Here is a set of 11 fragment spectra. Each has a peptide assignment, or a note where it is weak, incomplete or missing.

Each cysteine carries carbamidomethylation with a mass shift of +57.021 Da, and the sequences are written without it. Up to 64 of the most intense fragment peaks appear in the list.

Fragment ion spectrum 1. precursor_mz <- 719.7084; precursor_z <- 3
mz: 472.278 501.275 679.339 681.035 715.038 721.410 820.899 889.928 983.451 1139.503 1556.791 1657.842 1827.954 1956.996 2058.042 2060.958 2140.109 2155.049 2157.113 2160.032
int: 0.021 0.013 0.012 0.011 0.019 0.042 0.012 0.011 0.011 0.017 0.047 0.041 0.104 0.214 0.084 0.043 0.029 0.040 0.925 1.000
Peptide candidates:
1) VTEGLTDVILYHQPDDK[hydroxyisobutyryl]K | 35%
What each peak is:
* 1556.791 = y12
* 1657.842 = y13
* 1827.954 = y15
* 1956.996 = y16
* 2058.042 = y17
* 889.928 = b16-H2O 2+
* 2157.113 = prec

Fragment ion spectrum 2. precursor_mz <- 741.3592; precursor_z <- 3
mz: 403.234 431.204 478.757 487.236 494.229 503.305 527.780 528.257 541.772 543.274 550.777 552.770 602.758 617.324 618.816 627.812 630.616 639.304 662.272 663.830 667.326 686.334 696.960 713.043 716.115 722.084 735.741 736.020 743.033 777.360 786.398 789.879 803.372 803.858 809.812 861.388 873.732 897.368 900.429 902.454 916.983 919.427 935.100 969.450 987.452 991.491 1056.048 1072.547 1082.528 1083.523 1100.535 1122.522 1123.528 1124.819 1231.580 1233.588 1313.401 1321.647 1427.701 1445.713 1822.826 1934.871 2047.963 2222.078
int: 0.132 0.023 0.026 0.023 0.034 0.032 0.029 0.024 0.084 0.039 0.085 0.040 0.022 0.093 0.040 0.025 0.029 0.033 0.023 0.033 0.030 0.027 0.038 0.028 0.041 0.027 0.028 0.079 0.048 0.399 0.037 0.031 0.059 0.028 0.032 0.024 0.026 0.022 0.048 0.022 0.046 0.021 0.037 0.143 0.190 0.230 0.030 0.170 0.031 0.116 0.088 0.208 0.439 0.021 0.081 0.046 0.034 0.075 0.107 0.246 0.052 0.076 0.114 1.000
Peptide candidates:
1) GIHETTFNSIMK[hydroxyisobutyryl]CDVDIR | 90%
Mods: hydroxyisobutyrylation on K12
What each peak is:
* 403.234 = y3
* 617.324 = y5
* 777.360 = y6
* 991.491 = y7
* 1122.522 = y8
* 639.304 = b6
* 900.429 = b8
* 987.452 = b9
* 494.229 = b9 2+
* 1100.535 = b10
* 550.777 = b10 2+
* 1231.580 = b11
* 1445.713 = b12
* 803.372 = b13 2+
* 1934.871 = b16
* 2047.963 = b17
* 487.236 = y7-H2O 2+
* 552.770 = y8-H2O 2+
* 969.450 = b9-H2O
* 1082.528 = b10-H2O
* 1083.523 = b10-NH3
* 541.772 = b10-H2O 2+
* 1427.701 = b12-H2O
* 1072.547 = a10

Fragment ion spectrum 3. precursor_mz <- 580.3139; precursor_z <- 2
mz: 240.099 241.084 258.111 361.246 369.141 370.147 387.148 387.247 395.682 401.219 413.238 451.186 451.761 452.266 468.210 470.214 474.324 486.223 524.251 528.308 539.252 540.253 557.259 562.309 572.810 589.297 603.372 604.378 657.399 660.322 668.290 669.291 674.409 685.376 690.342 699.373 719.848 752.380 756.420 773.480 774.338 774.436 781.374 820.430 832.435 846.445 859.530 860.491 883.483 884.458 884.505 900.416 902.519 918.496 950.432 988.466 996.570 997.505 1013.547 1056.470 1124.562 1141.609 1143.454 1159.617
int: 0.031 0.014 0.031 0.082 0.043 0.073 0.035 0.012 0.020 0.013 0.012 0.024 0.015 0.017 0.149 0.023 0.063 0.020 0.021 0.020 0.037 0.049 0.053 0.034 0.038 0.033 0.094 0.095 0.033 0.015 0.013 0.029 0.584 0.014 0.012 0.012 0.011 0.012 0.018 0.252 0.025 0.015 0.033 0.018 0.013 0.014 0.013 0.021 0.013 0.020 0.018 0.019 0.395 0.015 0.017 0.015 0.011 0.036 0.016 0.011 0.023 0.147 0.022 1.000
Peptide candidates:
1) EQEVAELK[hydroxyisobutyryl]K | 85%
Mods: hydroxyisobutyrylation on K8
What each peak is:
* 361.246 = y2
* 474.324 = y3
* 603.372 = y4
* 674.409 = y5
* 773.480 = y6
* 387.247 = y6 2+
* 902.519 = y7
* 451.761 = y7 2+
* 258.111 = b2
* 387.148 = b3
* 486.223 = b4
* 557.259 = b5
* 884.505 = y7-H2O
* 1013.547 = y8-NH3
* 240.099 = b2-H2O
* 241.084 = b2-NH3
* 369.141 = b3-H2O
* 468.210 = b4-H2O
* 539.252 = b5-H2O
* 668.290 = b6-H2O
* 781.374 = b7-H2O
* 1159.617 = prec
* 413.238 = VAEL internal
* 452.266 = y7 2+ isotope

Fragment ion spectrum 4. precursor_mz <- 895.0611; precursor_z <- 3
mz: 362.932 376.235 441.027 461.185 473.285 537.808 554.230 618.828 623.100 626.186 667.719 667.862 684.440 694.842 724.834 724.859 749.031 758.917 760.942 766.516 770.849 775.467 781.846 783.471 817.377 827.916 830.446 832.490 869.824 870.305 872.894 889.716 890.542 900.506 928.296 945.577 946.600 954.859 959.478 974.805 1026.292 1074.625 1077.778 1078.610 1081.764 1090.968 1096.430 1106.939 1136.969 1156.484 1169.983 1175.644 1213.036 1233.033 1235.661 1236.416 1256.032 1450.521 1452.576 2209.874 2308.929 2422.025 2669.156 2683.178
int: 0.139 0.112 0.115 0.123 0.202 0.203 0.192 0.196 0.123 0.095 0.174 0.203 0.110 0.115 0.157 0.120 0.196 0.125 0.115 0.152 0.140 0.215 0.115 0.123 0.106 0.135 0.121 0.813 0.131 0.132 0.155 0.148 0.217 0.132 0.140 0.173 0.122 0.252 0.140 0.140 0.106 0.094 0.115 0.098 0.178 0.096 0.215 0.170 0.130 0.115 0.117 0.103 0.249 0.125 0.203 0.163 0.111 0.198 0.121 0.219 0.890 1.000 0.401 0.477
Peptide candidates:
1) STDCCGDNDPIDVCEIGSK[hydroxyisobutyryl]VLSR | 30%
What each peak is:
* 775.467 = y6
* 832.490 = y7
* 945.577 = y8
* 473.285 = y8 2+
* 1074.625 = y9
* 537.808 = y9 2+
* 2209.874 = b19
* 2308.929 = b20
* 2422.025 = b21
* 1096.430 = b19-H2O 2+
* 2683.178 = prec

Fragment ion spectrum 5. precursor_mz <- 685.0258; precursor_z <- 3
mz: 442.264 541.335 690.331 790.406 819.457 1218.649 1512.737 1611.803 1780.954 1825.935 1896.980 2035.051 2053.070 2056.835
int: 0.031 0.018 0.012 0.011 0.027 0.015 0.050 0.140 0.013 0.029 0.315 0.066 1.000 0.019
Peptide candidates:
1) GVAK[hydroxyisobutyryl]VDHVQMIVLDEADK | 40%
What each peak is:
* 690.331 = y6
* 1512.737 = y13
* 1611.803 = y14
* 1825.935 = y15
* 1896.980 = y16
* 442.264 = b4
* 541.335 = b5
* 2053.070 = prec

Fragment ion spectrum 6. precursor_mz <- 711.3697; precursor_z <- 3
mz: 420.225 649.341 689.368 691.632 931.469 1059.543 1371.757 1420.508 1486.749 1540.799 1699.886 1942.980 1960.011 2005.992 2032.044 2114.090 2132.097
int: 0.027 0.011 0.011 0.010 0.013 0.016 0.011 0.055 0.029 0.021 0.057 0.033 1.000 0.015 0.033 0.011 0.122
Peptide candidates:
1) TAPYK[hydroxyisobutyryl]NVNVQNFHISWK | 35%
What each peak is:
* 420.225 = y3
* 931.469 = y7
* 1059.543 = y8
* 1699.886 = y13
* 1960.011 = y15
* 1942.980 = y15-NH3
* 649.341 = b11-H2O 2+
* 2132.097 = prec

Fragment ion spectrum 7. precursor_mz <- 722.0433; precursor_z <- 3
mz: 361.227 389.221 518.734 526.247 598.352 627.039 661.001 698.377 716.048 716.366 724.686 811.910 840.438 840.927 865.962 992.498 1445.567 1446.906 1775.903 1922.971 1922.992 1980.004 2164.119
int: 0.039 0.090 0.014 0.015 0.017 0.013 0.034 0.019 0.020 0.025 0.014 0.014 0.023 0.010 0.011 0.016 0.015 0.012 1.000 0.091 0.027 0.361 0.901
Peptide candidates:
1) ALGFPLERPK[hydroxyisobutyryl]SMSTDGLMK | 35%
What each peak is:
* 1775.903 = y15
* 1922.971 = y16
* 1980.004 = y17
* 389.221 = b4
* 598.352 = b10 2+
* 698.377 = b12-H2O 2+
* 361.227 = a4
* 716.048 = prec-H2O 3+
* 716.366 = prec-NH3 3+
* 2164.119 = prec

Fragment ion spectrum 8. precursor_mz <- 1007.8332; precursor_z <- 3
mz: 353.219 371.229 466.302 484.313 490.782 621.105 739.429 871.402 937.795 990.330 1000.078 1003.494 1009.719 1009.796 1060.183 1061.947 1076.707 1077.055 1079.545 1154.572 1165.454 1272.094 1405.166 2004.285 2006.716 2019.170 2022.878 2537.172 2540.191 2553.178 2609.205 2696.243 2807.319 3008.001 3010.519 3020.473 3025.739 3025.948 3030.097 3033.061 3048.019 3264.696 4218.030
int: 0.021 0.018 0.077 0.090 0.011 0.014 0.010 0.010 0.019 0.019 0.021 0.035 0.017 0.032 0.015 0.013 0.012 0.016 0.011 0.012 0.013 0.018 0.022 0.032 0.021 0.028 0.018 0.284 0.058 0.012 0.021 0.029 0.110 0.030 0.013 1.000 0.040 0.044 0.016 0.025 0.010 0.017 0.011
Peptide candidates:
1) VIISAPSADAPMFVM[Oxidation]GVNHEK[Lactyl]YDNSLK | 15%
2) VIISAPSADAPM[Oxidation]FVMGVNHEK[Lactyl]YDNSLK | 15%
3) VIISAPSADAPM[Oxidation]FVMGVNHEKYDNSLK[Lactyl] | 5%
What each peak is, taking the likeliest candidate:
* 2609.205 = y23
* 2696.243 = y24
* 1405.166 = y25 2+
* 484.313 = b5
* 739.429 = b8
* 466.302 = b5-H2O
* 1272.094 = b23-H2O 2+

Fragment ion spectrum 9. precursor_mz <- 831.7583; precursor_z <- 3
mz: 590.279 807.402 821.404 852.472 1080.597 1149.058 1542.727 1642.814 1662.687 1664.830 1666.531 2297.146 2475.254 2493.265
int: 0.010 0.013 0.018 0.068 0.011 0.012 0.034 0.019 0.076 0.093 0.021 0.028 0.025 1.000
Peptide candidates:
1) PVTEYK[hydroxyisobutyryl]ECHLAQVPSHAVVSR | 40%
What each peak is:
* 852.472 = y8
* 2297.146 = y19
* 1149.058 = y19 2+
* 590.279 = b5
* 1542.727 = b12
* 821.404 = b13 2+
* 2493.265 = prec

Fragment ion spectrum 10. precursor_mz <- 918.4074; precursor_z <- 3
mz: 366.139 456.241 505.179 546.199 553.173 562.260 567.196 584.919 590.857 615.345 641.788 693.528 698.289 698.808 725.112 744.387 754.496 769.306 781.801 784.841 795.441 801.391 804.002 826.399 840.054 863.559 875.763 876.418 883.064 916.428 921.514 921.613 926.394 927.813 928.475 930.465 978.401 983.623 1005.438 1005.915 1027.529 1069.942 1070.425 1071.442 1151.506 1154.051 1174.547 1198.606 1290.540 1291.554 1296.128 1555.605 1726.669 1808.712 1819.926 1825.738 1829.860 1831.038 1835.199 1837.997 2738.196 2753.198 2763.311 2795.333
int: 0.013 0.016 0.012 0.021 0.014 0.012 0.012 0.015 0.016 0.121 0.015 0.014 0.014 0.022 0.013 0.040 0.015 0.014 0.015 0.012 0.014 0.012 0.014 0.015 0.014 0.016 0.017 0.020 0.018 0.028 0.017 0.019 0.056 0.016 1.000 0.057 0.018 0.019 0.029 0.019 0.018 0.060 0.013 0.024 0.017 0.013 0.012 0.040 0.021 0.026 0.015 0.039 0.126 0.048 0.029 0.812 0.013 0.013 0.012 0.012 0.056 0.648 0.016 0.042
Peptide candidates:
1) DSAQKDDMIFEDCGNVPSEPK[hydroxyisobutyryl]ER | 40%
What each peak is:
* 615.345 = y4
* 744.387 = y5
* 928.475 = y7
* 1198.606 = y10
* 1151.506 = b10
* 698.289 = b12 2+
* 1555.605 = b13
* 1726.669 = b15
* 1825.738 = b16
* 1069.942 = b19 2+
* 769.306 = b13-H2O 2+
* 1808.712 = b16-NH3
* 2753.198 = prec

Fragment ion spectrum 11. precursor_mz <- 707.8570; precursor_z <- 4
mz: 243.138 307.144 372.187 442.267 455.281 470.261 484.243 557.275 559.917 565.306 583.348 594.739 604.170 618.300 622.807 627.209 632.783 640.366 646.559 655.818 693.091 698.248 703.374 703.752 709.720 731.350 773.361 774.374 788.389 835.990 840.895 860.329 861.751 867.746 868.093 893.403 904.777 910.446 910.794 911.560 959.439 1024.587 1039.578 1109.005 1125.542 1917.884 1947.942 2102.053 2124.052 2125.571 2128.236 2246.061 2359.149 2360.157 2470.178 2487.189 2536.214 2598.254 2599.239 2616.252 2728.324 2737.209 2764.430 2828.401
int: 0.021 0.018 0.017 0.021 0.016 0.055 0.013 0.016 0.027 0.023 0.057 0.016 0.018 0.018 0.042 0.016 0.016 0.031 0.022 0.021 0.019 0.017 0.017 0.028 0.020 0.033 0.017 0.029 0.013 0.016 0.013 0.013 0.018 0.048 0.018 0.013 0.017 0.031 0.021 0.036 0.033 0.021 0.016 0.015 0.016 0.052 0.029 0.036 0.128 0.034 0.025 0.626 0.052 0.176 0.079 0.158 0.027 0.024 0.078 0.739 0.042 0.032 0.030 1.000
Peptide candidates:
1) VIEQLGGK[hydroxyisobutyryl]QLVM[Oxidation]NHMHHEDQQVR | 20%
2) VIEQLGGK[hydroxyisobutyryl]QLVMNHM[Oxidation]HHEDQQVR | 15%
What each peak is, taking the likeliest candidate:
* 774.374 = y6
* 1917.884 = y15
* 959.439 = y15 2+
* 2246.061 = y18
* 2359.149 = y19
* 2487.189 = y20
* 2616.252 = y21
* 910.446 = y22 3+
* 470.261 = b4
* 583.348 = b5
* 640.366 = b6
* 1039.578 = b9
* 2470.178 = y20-NH3
* 2598.254 = y21-H2O
* 2599.239 = y21-NH3
* 442.267 = a4
* 2828.401 = prec

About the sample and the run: Organism of origin: Mus musculus. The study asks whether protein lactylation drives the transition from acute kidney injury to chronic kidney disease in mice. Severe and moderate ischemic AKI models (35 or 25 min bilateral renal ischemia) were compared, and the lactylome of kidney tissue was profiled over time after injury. The digesting enzyme was trypsin. Note that the instrument was timsTOF Pro. Fragment m/z values are singly charged equivalents where a charge could be assigned, and as recorded otherwise.